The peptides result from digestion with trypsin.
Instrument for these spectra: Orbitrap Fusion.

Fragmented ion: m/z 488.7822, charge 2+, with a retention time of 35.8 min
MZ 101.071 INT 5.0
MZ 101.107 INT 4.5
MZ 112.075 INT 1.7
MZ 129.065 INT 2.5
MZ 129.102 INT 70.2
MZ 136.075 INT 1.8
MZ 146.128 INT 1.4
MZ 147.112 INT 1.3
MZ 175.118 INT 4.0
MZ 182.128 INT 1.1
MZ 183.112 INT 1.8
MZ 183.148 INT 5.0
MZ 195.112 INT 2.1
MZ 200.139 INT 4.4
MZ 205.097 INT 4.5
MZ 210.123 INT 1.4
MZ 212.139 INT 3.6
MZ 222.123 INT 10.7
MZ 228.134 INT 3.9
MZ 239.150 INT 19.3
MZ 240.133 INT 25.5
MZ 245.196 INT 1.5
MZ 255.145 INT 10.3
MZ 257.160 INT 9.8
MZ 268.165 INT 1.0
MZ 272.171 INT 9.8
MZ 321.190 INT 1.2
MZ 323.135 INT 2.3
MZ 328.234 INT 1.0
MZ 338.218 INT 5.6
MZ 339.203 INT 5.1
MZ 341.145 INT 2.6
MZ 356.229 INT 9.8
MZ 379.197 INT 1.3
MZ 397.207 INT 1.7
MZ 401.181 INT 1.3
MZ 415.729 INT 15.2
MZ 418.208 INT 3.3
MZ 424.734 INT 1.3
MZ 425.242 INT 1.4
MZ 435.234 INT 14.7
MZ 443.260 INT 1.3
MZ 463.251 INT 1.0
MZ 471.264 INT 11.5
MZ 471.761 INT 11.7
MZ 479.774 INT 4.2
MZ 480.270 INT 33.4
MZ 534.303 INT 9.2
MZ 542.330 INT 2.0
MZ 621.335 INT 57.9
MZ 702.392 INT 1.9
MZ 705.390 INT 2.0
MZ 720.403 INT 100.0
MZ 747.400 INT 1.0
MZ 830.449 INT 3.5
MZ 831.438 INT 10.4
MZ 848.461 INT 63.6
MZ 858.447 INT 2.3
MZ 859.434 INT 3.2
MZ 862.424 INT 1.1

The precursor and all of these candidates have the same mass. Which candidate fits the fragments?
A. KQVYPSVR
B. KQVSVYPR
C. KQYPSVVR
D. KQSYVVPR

Option B. The b and y ions that match come to 7 for A, 13 for B, 5 for C and 7 for D.

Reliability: 0.99
Ions assigned: {"y6": 720.403, "y7": 848.461, "y5": 621.335, "p-NH3 2+": 480.270, "b2-NH3": 240.133, "b2-H2O": 239.150, "y7-H2O 2+": 415.729, "y3": 435.234, "y7-NH3": 831.438, "y2-NH3": 255.145, "y2": 272.171, "b3": 356.229, "b2": 257.160, "y4": 534.303, "b3-H2O": 338.218, "b3-NH3": 339.203, "Imm-Q": 101.071, "a1": 101.107, "internal-QV-CO": 200.139, "p-H2O 2+": 479.774, "y1": 175.118, "internal-QV": 228.134, "y7-H2O": 830.449, "y3-NH3": 418.208, "b5": 542.330, "b6": 705.390, "y6-H2O": 702.392, "Imm-Y": 136.075, "y7 2+": 424.734, "b4": 443.260, "a3": 328.234}